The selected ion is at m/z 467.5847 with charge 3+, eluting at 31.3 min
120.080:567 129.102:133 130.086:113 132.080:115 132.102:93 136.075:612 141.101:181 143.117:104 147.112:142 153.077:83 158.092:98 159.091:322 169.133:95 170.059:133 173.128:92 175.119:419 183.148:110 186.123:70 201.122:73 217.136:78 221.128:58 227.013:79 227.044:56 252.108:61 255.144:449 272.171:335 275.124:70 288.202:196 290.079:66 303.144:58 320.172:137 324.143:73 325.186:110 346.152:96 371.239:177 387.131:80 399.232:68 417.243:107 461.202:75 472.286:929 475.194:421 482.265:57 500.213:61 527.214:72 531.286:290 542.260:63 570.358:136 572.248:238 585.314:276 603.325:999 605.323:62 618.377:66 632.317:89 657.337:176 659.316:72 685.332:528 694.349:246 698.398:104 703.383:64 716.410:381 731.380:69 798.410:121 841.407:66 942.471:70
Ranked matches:
#1 [+57.0215]-KC[+57.0215]EPIIMTVPR, 0.75
#2 K[+57.0215]C[+57.0215]EPIIMTVPR, 0.15
Observed mass: 1399.732 Da
Peak assignments (first sequence): y1-NH3 158.092, TV-CO internal 173.128, y1 175.119, b1 186.123, TV internal 201.122, y2-NH3 255.144, y2 272.171, C[+57.0215]E internal 290.079, b2 346.152, y3 371.239, C[+57.0215]EP internal 387.131, y4 472.286, b3 475.194, C[+57.0215]EPI internal 500.213, b4 572.248, y5-H2O 585.314, y5 603.325, a5 657.337, b5 685.332, y6-H2O 698.398, y6 716.410, b6 798.410

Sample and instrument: Sample species: Homo sapiens. Recorded for this sample: strain: HepG2-NTCP-K7; material: cell extract; time: 5 min; extract: streptavidin bead pull-down, urea elution. Proteins were digested with trypsin. Spectra from Orbitrap Exploris 480, fragmentation method HCD.